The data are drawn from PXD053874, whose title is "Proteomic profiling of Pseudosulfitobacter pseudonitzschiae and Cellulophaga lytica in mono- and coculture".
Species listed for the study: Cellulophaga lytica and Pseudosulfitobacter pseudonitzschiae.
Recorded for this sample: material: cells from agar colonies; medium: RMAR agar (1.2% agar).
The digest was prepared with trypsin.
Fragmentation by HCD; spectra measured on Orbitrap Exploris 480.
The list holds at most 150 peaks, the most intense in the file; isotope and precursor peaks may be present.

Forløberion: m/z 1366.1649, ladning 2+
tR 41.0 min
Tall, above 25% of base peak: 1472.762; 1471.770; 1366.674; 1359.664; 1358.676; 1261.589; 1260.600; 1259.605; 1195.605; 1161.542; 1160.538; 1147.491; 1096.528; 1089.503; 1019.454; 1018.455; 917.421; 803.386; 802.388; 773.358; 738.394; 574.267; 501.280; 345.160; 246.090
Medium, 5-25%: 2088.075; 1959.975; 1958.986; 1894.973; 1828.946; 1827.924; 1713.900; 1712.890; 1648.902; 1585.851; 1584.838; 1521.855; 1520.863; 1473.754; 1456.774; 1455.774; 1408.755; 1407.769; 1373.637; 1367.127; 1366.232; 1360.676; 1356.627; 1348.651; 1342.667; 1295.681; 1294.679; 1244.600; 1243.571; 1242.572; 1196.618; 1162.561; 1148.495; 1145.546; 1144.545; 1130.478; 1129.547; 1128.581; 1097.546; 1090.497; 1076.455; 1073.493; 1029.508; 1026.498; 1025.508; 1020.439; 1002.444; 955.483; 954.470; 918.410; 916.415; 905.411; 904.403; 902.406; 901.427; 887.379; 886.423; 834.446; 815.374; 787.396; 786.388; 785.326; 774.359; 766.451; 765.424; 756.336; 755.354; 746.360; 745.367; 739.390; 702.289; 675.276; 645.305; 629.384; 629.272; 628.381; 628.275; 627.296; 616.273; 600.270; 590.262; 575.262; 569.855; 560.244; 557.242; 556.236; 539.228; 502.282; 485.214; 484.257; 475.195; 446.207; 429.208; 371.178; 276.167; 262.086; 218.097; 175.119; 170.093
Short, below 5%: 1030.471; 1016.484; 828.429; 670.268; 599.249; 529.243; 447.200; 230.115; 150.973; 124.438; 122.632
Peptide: NMVTGAAQMDGAILVVAATDGPM[Oxidation]PQTR
Posterior probability: 99%
Modifications: oxidation on M23 | Calculated monoisotopic mass: 2730.3139 Da | Bond coverage: 22 of 26 | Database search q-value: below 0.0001 | Measured neutral mass: 2730.315 Da | Order not fixed by the main ion series: N1-M2, G5-A6, P22-M23, P24-Q25
Fragment ions: y7 (802.388), y11 (1160.538), y12 (1259.605), y12 13C (1260.600), y10 (1089.503), y11 13C (1161.542), y14 (1471.770), y4 (501.280), y13 (1358.676), y14 13C (1472.762), y9 (1018.455), y7-CH4SO (738.394), b3 (345.160), y7 13C (803.386), y12-CH4SO (1195.605), b12 (1147.491), b6 (574.267), y9 13C (1019.454), b2 (246.090), y8 (917.421), b8 (773.358), b7 (645.305), y10 13C (1090.497), b13-H2O 13C (1243.571), y14-CH4SO (1407.769), b6-NH3 (557.242), y15 (1584.838), y13-CH4SO (1294.679), y10-CH4SO (1025.508), y15 13C (1585.851), y12-CH4SO 13C (1196.618), b13-H2O (1242.572), b12 13C (1148.495), b9 (904.403), y14 13C2 (1473.754), y6 (745.367), y13-CH4SO 13C (1295.681), b7-NH3 (628.275), y9-CH4SO (954.470), b8 13C (774.359), a2 (218.097), y17 13C (1713.900), y2 (276.167), b11 (1076.455), y18 (1827.924), b9 13C (905.411), b4 (446.207), b9-NH3 (887.379), y19 (1958.986), y19-CH4SO (1894.973), y17-CH4SO (1648.902), y17 (1712.890), y4 13C (502.282), y1 (175.119), b5-H2O (485.214), b8-H2O (755.354), b14-NH3 (1356.627), y19 13C (1959.975), b7-H2O (627.296), b8-NH3 (756.336), y4-NH3 (484.257), internal QT (230.115)